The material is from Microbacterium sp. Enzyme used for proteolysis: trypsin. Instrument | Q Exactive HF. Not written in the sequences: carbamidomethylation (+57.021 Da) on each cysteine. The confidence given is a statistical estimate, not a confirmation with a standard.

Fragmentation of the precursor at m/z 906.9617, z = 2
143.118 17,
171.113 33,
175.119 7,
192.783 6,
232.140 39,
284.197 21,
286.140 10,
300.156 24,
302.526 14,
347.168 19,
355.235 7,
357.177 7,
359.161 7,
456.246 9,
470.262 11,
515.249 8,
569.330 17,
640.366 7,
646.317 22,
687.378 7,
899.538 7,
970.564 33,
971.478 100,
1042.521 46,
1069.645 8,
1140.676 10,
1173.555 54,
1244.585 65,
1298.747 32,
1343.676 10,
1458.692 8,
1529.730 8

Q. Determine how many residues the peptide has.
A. 18 amino acid residues.

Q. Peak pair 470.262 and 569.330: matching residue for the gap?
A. The two peaks differ by 99.068; this matches valine (V), residue mass 99.068.

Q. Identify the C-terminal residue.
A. R (arginine).

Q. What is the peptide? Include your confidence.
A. AVIADVAMAPIDLADDGR, probability 0.99

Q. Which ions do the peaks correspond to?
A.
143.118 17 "a2",
171.113 33 "b2",
175.119 7 "y1",
192.783 6 "?",
232.140 39 "y2",
284.197 21 "b3",
286.140 10 "internal ADV",
300.156 24 "internal IAD",
302.526 14 "?",
347.168 19 "y3",
355.235 7 "b4",
357.177 7 "internal ADVA",
359.161 7 "?",
456.246 9 "?",
470.262 11 "b5",
515.249 8 "?",
569.330 17 "b6",
640.366 7 "b7",
646.317 22 "y6",
687.378 7 "?",
899.538 7 "?",
970.564 33 "?",
971.478 100 "y9",
1042.521 46 "y10",
1069.645 8 "?",
1140.676 10 "?",
1173.555 54 "y11",
1244.585 65 "y12",
1298.747 32 "?",
1343.676 10 "y13",
1458.692 8 "y14",
1529.730 8 "y15"

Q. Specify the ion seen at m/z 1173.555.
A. You are looking at y11 at m/z 1173.555, which corresponds to the last 11 residues (MAPIDLADDGR), charge 1+.